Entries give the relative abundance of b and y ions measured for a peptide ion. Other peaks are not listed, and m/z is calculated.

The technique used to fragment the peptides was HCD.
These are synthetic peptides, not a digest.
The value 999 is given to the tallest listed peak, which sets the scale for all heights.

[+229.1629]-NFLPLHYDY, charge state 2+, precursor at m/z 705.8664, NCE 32
182.0812	20	y1
297.1081	30	y2
344.2131	40	b1
460.1714	20	y3
476.2843	420	b6++
491.2816	170	b2
557.8160	90	b7++
597.2303	130	y4
604.3656	569	b3
615.3295	340	b8++
701.4184	110	b4
807.3672	60	y6
814.5024	999	b5
951.5613	60	b6

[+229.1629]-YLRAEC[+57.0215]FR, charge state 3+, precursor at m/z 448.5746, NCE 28
175.1190	839	y1
241.6126	60	y3++
322.1874	340	y2
331.7130	719	b3++
341.6525	120	y5++
367.2315	90	b4++
393.2336	959	b1
431.7528	889	b5++
476.2451	170	y7++
482.2180	999	y3
506.3176	619	b2
511.7682	859	b6++
585.3024	639	b7++
611.2606	569	y4
682.2977	709	y5

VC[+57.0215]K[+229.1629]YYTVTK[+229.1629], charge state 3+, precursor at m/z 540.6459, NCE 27
260.1064	80	b2
309.1858	270	b3++
376.2757	390	y1
390.7174	240	b4++
472.2491	170	b5++
477.3234	799	y2
522.7729	200	b6++
572.3071	50	b7++
576.3918	529	y3
617.3643	120	b3
677.4395	999	y4
680.9156	180	y7++
780.4276	120	b4
840.5028	200	y5

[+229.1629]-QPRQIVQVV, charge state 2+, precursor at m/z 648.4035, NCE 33
118.0863	30	y1
217.1547	80	y2
345.2133	30	y3
358.2288	230	b1
370.2242	30	b4++
426.7663	60	b5++
476.3005	150	b6++
540.3298	999	b7++
589.8640	619	b8++
611.3827	20	b3
852.5253	20	b5
938.5782	180	y8
951.5937	90	b6
1079.6523	80	b7

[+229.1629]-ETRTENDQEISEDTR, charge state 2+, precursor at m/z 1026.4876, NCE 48
175.1190	470	y1
276.1666	999	y2
359.2128	290	b1
391.1936	40	y3
460.2605	100	b2
520.2361	10	y4
538.2645	170	b7++
602.2938	40	b8++
607.2682	20	y5
616.3616	30	b3
666.8151	20	b9++
720.3522	30	y6
846.4518	30	b5
849.3948	10	y7
960.4948	30	b6
977.4534	30	y8
1075.5217	80	b7

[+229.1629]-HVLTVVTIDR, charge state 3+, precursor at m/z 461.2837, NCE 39
175.1190	420	y1
184.1182	50	b1++
233.6524	80	b2++
290.1459	70	y2
290.1944	80	b3++
340.7183	90	b4++
367.2291	999	b1
403.2299	130	y3
466.2975	719	b2
504.2776	480	y4
579.3816	180	b3
603.3461	400	y5
680.4293	130	b4
702.4145	130	y6
779.4977	20	b5
803.4622	140	y7

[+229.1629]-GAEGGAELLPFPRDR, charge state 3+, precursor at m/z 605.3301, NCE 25
175.1190	440	y1
394.2141	420	y6++
450.7561	100	y7++
487.2714	60	b3
507.2982	390	y8++
601.3143	50	b5
664.3595	140	y12++
672.3514	70	b6
762.9222	50	b13++
787.4210	519	y6
801.3940	709	b7
820.4357	999	b14++
914.4781	450	b8
1027.5621	180	b9

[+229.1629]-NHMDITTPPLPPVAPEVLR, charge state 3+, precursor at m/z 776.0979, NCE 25
175.1190	10	y1
364.1734	60	b4++
420.7154	60	b5++
440.7662	30	y8++
471.2393	40	b6++
481.2720	10	b2
489.2926	589	y9++
521.7631	60	b7++
570.2895	30	b8++
612.3126	10	b3
613.3668	20	y5
618.8159	40	b9++
642.8873	999	y12++
675.3579	60	b10++
684.4039	20	y6
693.4112	20	y13++
723.8843	20	b11++
727.3395	40	b4
783.4723	10	y7
840.4235	50	b5
880.5251	100	y8
941.4712	60	b6
977.5778	390	y9
1042.5189	290	b7
1090.6619	20	y10
1187.7147	110	y11
1284.7675	110	y12
1349.7085	110	b10

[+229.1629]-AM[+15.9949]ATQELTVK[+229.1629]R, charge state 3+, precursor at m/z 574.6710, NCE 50
175.1190	999	y1
266.6920	20	y2++
301.2073	739	b1
316.2263	100	y3++
366.7501	50	y4++
423.2921	150	y5++
448.2427	160	b2
487.8134	40	y6++
519.2798	90	b3
532.3768	80	y2
551.8427	210	y7++
620.3275	50	b4
631.4453	70	y3
637.8851	90	y9++
732.4929	150	y4
748.3861	30	b5
845.5770	130	y5
877.4287	20	b6
974.6196	100	y6
1102.6782	60	y7
1203.7258	70	y8
1274.7629	40	y9

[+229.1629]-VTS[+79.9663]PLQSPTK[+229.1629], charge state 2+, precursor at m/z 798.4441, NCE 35
329.2386	819	b1
376.2757	579	y1
430.2863	340	b2
477.3234	80	y2
500.3055	360	y7++
574.3762	999	y3
661.4082	719	y4
789.4668	250	y5
902.5508	60	y6
999.6036	490	y7

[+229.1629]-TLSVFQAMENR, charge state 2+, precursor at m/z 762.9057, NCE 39
175.1190	729	y1
289.1619	999	y2
331.2179	859	b1
418.2045	90	y3
444.3019	420	b2
531.3340	739	b3
549.2449	100	y4
620.2820	190	y5
630.4024	889	b4
748.3406	150	y6
777.4708	539	b5
895.4091	320	y7
905.5294	450	b6
976.5665	340	b7
994.4775	130	y8
1081.5095	390	y9
1107.6069	80	b8
1194.5936	230	y10
1236.6495	60	b9

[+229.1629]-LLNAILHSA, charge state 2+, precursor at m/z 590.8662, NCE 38
177.0870	30	y2
314.1459	420	y3
343.2543	110	b1
427.2299	60	y4
456.3383	100	b2
502.8264	100	b7++
546.3423	100	b8++
570.3813	280	b3
641.4184	949	b4
754.5024	999	b5
867.5865	659	b6